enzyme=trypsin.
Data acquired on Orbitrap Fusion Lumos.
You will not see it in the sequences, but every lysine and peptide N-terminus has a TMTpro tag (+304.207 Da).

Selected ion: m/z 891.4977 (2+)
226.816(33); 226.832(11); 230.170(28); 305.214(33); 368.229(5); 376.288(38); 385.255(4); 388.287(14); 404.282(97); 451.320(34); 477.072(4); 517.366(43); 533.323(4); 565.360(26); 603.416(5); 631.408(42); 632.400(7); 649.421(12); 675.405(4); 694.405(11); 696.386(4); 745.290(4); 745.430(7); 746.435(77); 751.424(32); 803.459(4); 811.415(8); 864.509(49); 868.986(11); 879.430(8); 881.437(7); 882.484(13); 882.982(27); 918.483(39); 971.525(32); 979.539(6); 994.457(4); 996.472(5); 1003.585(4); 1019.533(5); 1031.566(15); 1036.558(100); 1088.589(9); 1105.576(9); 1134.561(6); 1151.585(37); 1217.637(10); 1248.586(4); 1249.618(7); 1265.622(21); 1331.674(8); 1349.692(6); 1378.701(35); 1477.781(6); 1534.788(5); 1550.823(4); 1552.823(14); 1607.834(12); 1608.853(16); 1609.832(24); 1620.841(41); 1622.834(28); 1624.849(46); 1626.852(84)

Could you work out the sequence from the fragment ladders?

For precursor m/z 891.4977 and charge 2+: neutral mass 1780.981 Da.

The y ions, taken from the C-terminus, build up from water plus a proton (19.018):
y1 451.320: +432.302 = K(+304.21)
y2 565.360: +114.040 = N
y3 694.405: +129.045 = E
y4 751.424: +57.019 = G
y5 864.509: +113.085 = L/I
y6 979.539: +115.030 = D
y7 1036.558: +57.019 = G
y8 1151.585: +115.027 = a gap consistent with D
y9 1265.622: +114.037 = N
y10 1378.701: +113.079 = L/I
From the end of the y ladder to the whole peptide (MH+): 403.29 = V with the terminal +304.21

b series, N-terminal end first, starting from the mass of a proton (1.007):
b1 404.282: +403.275 = V with the terminal +304.21
b2 517.366: +113.084 = L/I
b3 631.408: +114.042 = N
b4 746.435: +115.027 = a gap consistent with D
b5 803.459: +57.024 = G
b6 918.483: +115.024 = D
b7 1031.566: +113.083 = L/I
b8 1088.589: +57.023 = G
b9 1217.637: +129.048 = E
b10 1331.674: +114.037 = N
Subtracting water and the last b ion from MH+: 432.30 = K(+304.21)

Sequence with mass gaps: VLN<gap 115.027>GDLGENK. I and L are not distinguished.

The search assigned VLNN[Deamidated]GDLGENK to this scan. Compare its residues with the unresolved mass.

N[Deamidated] weighs 115.027, for the gap of 115.027.
Whole peptide: calculated 1780.982 Da, measured 1780.981.

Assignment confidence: 99%
Fragment ions:
1036.558  y7
404.282  b1
746.435  b4
864.509  y5
517.366  b2
631.408  b3
918.483  b6
376.288  a1
1151.585  y8
1378.701  y10
451.320  y1
305.214  intact tag
751.424  y4
882.982  prec-NH3^2+
565.360  y2
1265.622  y9
1031.566  b7
882.484  prec-H2O^2+
694.405  y3
1217.637  b9
1088.589  b8
1331.674  b10
1134.561  y8-NH3
979.539  y6
603.416  a3
1019.533  y7-NH3
803.459  b5